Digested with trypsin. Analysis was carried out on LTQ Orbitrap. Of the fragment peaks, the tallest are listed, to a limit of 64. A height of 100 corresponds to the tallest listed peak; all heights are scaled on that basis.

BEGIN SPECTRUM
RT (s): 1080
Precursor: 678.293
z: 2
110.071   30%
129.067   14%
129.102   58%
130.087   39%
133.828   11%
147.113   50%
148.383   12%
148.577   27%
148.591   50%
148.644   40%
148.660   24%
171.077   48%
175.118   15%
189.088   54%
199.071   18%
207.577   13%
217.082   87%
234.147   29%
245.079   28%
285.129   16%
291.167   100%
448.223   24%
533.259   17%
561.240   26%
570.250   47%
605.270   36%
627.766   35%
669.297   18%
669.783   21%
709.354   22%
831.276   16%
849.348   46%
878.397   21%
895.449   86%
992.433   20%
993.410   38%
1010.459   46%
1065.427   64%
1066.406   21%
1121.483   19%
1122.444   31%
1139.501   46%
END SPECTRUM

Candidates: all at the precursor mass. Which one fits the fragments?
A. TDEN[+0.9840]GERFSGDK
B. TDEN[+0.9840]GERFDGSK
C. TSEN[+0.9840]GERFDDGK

TDEN[+0.9840]GERFDGSK, listed as B.

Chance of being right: 98%
What each peak is:
y1: 147.113
y2: 234.147
y3: 291.167
y6: 709.354
y8^2: 448.223
y9: 1010.459
y10: 1139.501
y10^2: 570.250
y11^2: 627.766
b2: 217.082
b9: 1065.427
b10: 1122.444
y1-H2O: 129.102
y1-NH3: 130.087
y8-NH3: 878.397
y9-H2O: 992.433
y9-NH3: 993.410
y10-H2O: 1121.483
y10-H2O^2: 561.240
b2-H2O: 199.071
a2: 189.088
parent-H2O^2: 669.297
parent-NH3^2: 669.783
internal DE: 245.079